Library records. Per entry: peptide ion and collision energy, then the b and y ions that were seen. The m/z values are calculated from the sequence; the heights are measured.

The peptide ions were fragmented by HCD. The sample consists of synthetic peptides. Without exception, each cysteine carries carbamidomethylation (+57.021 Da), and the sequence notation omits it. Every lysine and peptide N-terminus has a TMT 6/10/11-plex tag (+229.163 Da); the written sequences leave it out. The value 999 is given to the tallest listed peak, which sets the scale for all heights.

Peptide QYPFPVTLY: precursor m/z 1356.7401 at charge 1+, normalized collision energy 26
(358.229) 200 b1
(521.292) 789 b2
(592.334) 220 y5
(618.345) 70 b3
(739.403) 20 y6
(765.413) 999 b4
(836.455) 370 y7
(862.466) 50 b5
(961.534) 669 b6
(999.519) 420 y8
(1062.582) 380 b7
(1175.666) 589 b8

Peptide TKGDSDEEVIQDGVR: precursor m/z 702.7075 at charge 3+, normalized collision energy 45
(175.119) 659 y1
(274.187) 30 y2
(331.209) 999 y3
(430.766) 240 b4 2+
(446.236) 50 y4
(458.248) 40 y8 2+
(531.795) 390 b6 2+
(574.294) 80 y5
(596.317) 240 b7 2+
(660.838) 390 b8 2+
(687.378) 110 y6
(710.372) 30 b9 2+
(786.447) 80 y7
(915.489) 50 y8
(1044.532) 100 y9
(1062.583) 60 b6
(1246.591) 70 y11
(1320.668) 40 b8

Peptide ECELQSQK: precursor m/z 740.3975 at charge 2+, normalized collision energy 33
(359.213) 739 b1
(376.276) 999 y1
(504.334) 300 y2
(519.243) 240 b2
(591.366) 909 y3
(648.286) 789 b3
(719.425) 639 y4
(761.370) 659 b4
(832.509) 539 y5
(889.429) 689 b5
(961.552) 300 y6
(976.461) 360 b6
(1104.519) 250 b7
(1121.582) 460 y7

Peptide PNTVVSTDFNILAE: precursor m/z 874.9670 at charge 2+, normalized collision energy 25
(148.060) 111 y1
(219.098) 139 y2
(332.182) 277 y3
(445.266) 83 y4
(641.382) 444 b4
(740.450) 999 b5
(827.482) 222 b6
(928.530) 166 b7
(1043.557) 444 b8
(1190.625) 139 b9
(1304.668) 333 b10
(1417.752) 250 b11

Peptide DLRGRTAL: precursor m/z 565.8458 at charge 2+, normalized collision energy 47
(132.102) 210 y1
(203.139) 130 y2
(304.187) 20 y3
(337.209) 999 y6 2+
(345.197) 879 b1
(393.751) 779 y7 2+
(414.256) 140 b5 2+
(458.281) 200 b2
(460.288) 70 y4
(464.780) 120 b6 2+
(500.298) 190 b7 2+
(517.309) 270 y5
(671.404) 140 b4
(673.410) 120 y6
(786.494) 110 y7

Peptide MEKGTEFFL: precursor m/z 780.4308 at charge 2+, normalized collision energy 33
(279.170) 70 y2
(361.211) 80 b1
(452.770) 40 b4 2+
(490.253) 90 b2
(503.294) 120 b5 2+
(567.815) 859 b6 2+
(641.349) 999 b7 2+
(714.883) 789 b8 2+
(847.511) 10 b3
(904.533) 10 b4
(1005.580) 20 b5
(1070.608) 40 y7
(1134.623) 50 b6
(1199.651) 40 y8
(1281.691) 30 b7

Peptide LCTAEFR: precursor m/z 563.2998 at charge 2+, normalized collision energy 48
(175.119) 919 y1
(322.187) 999 y2
(343.254) 410 b1
(451.230) 40 y3
(503.285) 390 b2
(522.267) 70 y4
(604.333) 390 b3
(623.315) 60 y5
(675.370) 210 b4
(783.345) 80 y6
(804.412) 100 b5

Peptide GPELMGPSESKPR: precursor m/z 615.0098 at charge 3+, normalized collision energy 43
(175.119) 210 y1
(272.172) 330 y2
(287.192) 410 b1
(315.218) 20 y3 2+
(358.734) 200 y4 2+
(384.244) 40 b2
(423.256) 30 y5 2+
(513.287) 999 b3
(515.298) 120 y7 2+
(543.809) 140 y8 2+
(609.329) 90 y9 2+
(626.371) 619 b4
(629.430) 20 y3
(665.871) 50 y10 2+
(716.462) 120 y4
(757.412) 180 b5
(778.919) 50 y12 2+
(786.429) 30 b11 2+
(814.433) 180 b6
(834.955) 30 b12 2+
(911.486) 10 b7
(932.536) 60 y6
(998.518) 20 b8
(1029.589) 140 y7
(1086.610) 280 y8
(1127.560) 30 b9
(1214.592) 10 b10
(1217.651) 150 y9
(1330.735) 50 y10
(1459.778) 30 y11